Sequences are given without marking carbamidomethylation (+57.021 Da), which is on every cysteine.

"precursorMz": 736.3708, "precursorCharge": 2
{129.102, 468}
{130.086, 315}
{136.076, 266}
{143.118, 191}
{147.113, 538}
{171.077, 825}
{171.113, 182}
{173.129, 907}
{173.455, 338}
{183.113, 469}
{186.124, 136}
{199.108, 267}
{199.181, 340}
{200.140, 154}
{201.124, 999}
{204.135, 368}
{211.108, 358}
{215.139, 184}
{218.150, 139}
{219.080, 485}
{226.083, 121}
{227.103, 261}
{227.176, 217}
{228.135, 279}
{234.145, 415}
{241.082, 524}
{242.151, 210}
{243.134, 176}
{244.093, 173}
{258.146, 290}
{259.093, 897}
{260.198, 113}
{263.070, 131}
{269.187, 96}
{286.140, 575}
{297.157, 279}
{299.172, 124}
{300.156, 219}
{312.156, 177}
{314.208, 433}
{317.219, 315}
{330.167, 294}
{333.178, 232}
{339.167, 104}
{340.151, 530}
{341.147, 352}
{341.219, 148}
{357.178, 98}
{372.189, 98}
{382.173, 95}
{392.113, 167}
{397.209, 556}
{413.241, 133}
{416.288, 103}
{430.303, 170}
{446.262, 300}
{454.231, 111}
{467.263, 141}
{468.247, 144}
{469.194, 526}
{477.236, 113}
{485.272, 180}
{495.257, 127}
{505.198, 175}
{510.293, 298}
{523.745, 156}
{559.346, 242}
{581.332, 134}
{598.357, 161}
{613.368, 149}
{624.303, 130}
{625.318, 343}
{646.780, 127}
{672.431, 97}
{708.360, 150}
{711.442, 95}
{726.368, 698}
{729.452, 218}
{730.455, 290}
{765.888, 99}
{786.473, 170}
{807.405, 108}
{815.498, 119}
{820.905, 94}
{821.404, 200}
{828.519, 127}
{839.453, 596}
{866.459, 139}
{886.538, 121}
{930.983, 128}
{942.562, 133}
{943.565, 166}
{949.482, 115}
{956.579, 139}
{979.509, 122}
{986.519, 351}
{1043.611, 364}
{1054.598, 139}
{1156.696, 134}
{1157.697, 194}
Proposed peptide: QVEEFLTDIYSK
Confidence: 99%
Alternatives: none
Precursor mass error: +1.9 ppm | Matched intensity: 29% | Bond coverage: 10 of 11 | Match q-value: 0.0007 | From protein: Putative glycolate oxidase, subunit GlcD (glcD, D5REL4) | Protein positions: 408-419
Assigned peaks: y1 = 147.113, y2 = 234.145, y3 = 397.209, y4 = 510.293, y5 = 625.318, y6 = 726.368, y7 = 839.453, y8 = 986.519, b2 = 228.135, b3 = 357.178, y1-H2O = 129.102, y1-NH3 = 130.086, y6-H2O = 708.360, b2-NH3 = 211.108, b3-H2O = 339.167, b3-NH3 = 340.151, b4-NH3 = 469.194, a2 = 200.140, int LTD-H2O = 312.156, int LTD = 330.167, int FLTD = 477.236, imm Y = 136.076
Probably co-isolated: DGILQNVGLELLGK [z=2] - y2 = 204.135, b3 = 286.140, y3 = 317.219, y4 = 430.303, y5 = 559.346, y6 = 672.431, y7 = 729.452, y8 = 828.519, y9 = 942.562

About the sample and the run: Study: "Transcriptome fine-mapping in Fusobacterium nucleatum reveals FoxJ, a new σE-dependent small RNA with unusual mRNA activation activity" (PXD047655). The sample derives from Fusobacterium nucleatum subsp. nucleatum ATCC 23726. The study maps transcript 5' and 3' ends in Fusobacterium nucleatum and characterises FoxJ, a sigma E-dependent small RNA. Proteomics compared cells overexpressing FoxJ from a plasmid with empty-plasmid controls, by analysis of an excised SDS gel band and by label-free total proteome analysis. The sample: strain: ATCC 23726; material: cells; genome: NZ_CP028109.1. The digestion used trypsin. Fragmentation: HCD; instrument: Orbitrap Fusion.